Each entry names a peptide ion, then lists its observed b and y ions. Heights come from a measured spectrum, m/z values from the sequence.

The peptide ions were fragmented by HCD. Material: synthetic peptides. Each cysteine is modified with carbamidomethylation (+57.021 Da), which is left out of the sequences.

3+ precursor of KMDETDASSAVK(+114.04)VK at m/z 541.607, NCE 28
147.113 21 y1
246.181 17 y2
294.197 8 y4(2+)
360.647 8 b6(2+)
373.232 10 y6(2+)
396.166 9 b7(2+)
416.748 5 y7(2+)
439.682 6 b8(2+)
488.319 80 y3
504.212 10 b4
587.388 100 y4
658.425 50 y5
720.287 57 b6
745.457 35 y6
791.324 55 b7
832.489 32 y7
878.356 19 b8
965.388 12 b9
1036.425 15 b10

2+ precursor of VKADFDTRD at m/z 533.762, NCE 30
134.045 3 y1
228.171 21 b2
299.208 5 b3
391.194 32 y3
414.235 3 b4
467.243 3 b8(2+)
484.228 48 y8(2+)
506.221 4 y4
653.289 14 y5
676.330 6 b6
768.316 19 y6
839.353 100 y7
967.448 3 y8

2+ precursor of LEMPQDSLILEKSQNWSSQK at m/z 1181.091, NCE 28
243.134 9 b2
362.203 9 y3
449.235 18 y4
714.313 9 b6
749.358 9 y6
914.429 18 b8
964.448 27 y8
994.508 100 y17(2+)
1027.513 18 b9
1060.028 36 y18(2+)
1092.543 18 y9
1221.586 18 y10
1334.670 27 y11
1447.754 18 y12

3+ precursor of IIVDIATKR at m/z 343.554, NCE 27
175.119 17 y1
202.634 1 y3(2+)
227.175 12 b2
238.153 5 y4(2+)
294.695 44 y5(2+)
303.214 6 y2
352.208 41 y6(2+)
401.743 82 y7(2+)
404.262 33 y3
441.271 4 b4
458.285 26 y8(2+)
475.299 78 y4
588.383 49 y5
703.410 100 y6
802.478 13 y7

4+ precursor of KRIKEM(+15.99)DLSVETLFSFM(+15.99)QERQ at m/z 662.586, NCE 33
147.076 100 y1
285.203 1 b2
303.178 10 y2
354.161 3 y5(2+)
427.695 8 y6(2+)
432.220 9 y3
459.247 1 b7(2+)
482.926 2 b12(3+)
515.789 4 b8(2+)
544.745 3 y8(2+)
559.305 7 b9(2+)
560.279 19 y4
601.287 1 y9(2+)
608.840 12 b10(2+)
673.361 17 b11(2+)
707.314 18 y5
723.885 33 b12(2+)
780.427 17 b13(2+)
853.961 2 b14(2+)
854.383 8 y6
897.477 3 b15(2+)
917.487 3 b7
941.415 13 y7
1088.483 6 y8

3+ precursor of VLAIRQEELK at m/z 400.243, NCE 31
147.113 33 y1
213.160 11 b2
260.197 28 y2
341.224 3 b6(2+)
389.239 3 y3
401.725 2 y6(2+)
458.267 8 y7(2+)
493.785 100 y8(2+)
518.282 1 y4
550.327 74 y9(2+)
646.341 1 y5
802.442 2 y6
915.526 2 y7
986.563 1 y8

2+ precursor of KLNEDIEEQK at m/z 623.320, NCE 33
147.113 46 y1
242.186 20 b2
275.171 37 y2
356.229 5 b3
404.214 20 y3
421.716 2 b7(2+)
485.272 7 b4
533.257 29 y4
600.299 27 b5
646.341 32 y5
713.383 21 b6
761.368 25 y6
842.425 34 b7
890.410 20 y7
971.468 43 b8
1004.453 100 y8
1099.527 18 b9
1117.537 71 y9

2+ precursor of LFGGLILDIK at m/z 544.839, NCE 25
147.113 2 y1
260.197 6 y2
261.160 31 b2
318.181 4 b3
375.203 3 b4
375.224 4 y3
488.308 12 y4
601.392 10 y5
714.476 4 y6
771.497 7 y7
828.519 100 y8
975.587 18 y9

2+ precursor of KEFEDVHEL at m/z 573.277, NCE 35
132.102 10 y1
258.145 17 b2
261.145 5 y2
398.203 100 y3
405.213 7 b3
443.209 42 b7(2+)
497.272 23 y4
507.730 17 b8(2+)
534.256 7 b4
612.299 10 y5
649.283 22 b5
741.341 8 y6
748.351 43 b6
885.410 12 b7
888.410 22 y7
1017.452 13 y8

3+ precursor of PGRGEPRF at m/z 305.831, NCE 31
155.081 3 b2
156.095 1 b3(2+)
166.086 6 y1
184.606 1 b4(2+)
210.124 2 y3(2+)
249.127 7 b5(2+)
297.653 2 b6(2+)
322.187 3 y2
381.206 3 y6(2+)
409.717 100 y7(2+)
419.240 51 y3
497.247 7 b5
548.283 1 y4
605.304 14 y5

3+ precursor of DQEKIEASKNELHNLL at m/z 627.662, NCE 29
132.102 32 y1
244.093 100 b2
245.186 40 y2
359.229 8 y3
373.135 40 b3
407.701 4 b7(2+)
490.780 12 y8(2+)
496.288 36 y4
501.230 12 b4
515.264 8 b9(2+)
534.296 12 y9(2+)
569.814 20 y10(2+)
572.286 16 b10(2+)
614.314 36 b5
634.336 8 y11(2+)
636.807 28 b11(2+)
690.878 20 y12(2+)
693.349 36 b12(2+)
738.414 12 y6
743.357 32 b6
754.925 20 y13(2+)
761.878 80 b13(2+)
814.394 24 b7
818.900 60 b14(2+)
852.457 32 y7
875.442 16 b15(2+)
901.426 16 b8
1029.521 12 b9